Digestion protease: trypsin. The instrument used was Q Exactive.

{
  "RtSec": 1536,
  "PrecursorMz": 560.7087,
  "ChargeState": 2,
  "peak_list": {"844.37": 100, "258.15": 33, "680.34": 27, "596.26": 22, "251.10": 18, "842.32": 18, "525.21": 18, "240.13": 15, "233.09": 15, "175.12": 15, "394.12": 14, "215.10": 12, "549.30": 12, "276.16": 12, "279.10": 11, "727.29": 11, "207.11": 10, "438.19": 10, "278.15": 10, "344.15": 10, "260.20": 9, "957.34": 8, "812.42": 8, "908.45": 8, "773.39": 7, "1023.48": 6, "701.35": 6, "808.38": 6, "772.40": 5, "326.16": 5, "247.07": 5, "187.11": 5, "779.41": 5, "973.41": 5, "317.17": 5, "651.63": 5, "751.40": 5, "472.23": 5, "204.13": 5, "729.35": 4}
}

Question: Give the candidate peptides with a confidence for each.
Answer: YDDMASC(+57.02)MK
Posterior probability: 99%

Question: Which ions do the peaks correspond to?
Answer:
m/z 251.10: a2+
m/z 278.15: y2+
m/z 279.10: b2+
m/z 394.12: b3+
m/z 438.19: y3+
m/z 525.21: y4+
m/z 596.26: y5+
m/z 727.29: y6+
m/z 842.32: y7+
m/z 957.34: y8+